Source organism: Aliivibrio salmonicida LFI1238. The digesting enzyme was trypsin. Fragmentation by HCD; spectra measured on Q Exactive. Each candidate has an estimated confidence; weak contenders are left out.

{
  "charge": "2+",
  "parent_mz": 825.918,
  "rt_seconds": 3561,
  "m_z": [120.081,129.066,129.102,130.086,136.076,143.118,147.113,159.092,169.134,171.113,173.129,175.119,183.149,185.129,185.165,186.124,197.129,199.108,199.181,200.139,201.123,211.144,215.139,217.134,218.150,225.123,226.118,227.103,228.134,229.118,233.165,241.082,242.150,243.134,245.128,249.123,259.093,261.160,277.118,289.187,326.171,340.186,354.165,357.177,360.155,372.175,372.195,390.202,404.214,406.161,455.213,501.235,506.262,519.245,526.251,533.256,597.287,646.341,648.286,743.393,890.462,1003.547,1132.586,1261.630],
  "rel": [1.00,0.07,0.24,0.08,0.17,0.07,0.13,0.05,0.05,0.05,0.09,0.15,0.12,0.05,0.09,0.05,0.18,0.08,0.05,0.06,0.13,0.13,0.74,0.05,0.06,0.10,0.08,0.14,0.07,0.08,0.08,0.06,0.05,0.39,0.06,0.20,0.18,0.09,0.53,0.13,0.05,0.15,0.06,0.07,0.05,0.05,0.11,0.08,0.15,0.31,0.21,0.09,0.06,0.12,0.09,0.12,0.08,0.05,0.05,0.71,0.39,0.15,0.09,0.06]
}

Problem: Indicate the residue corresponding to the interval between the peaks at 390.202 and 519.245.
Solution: The spacing of 129.043 matches glutamate (E), whose residue mass is 129.043.

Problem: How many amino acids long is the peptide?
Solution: Residue count: 14.

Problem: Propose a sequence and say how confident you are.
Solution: EIFEELFPLEDAAK
Reliability: almost certain, 99%

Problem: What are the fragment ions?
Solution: Imm-F (120.08) | y(1)-H2O (129.10) | y(1)-NH3 (130.09) | y(1) (147.11) | int. PL-CO (183.15) | y(2)-H2O (200.14) | y(2)-NH3 (201.12) | int. PL (211.14) | a(2) (215.14) | int. FP-CO (217.13) | y(2) (218.15) | b(2)-H2O (225.12) | int. IF-CO (233.17) | int. EE-H2O (241.08) | b(2) (243.13) | int. FP (245.13) | int. FE-CO (249.12) | int. EE (259.09) | int. IF (261.16) | int. FE (277.12) | y(3) (289.19) | int. PLE (340.19) | int. EEL-H2O (354.17) | int. EEL (372.18) | b(3) (390.20) | y(4) (404.21) | int. FEE (406.16) | int. PLED (455.21) | b(4)-H2O (501.24) | b(4) (519.25) | int. PLEDA (526.25) | y(5) (533.26) | int. PLEDAA (597.29) | y(6) (646.34) | b(5) (648.29) | y(7) (743.39) | y(8) (890.46) | y(9) (1003.55) | y(10) (1132.59) | y(11) (1261.63)

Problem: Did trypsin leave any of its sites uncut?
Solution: No.

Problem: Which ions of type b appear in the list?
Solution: b2, b3, b4 and b5.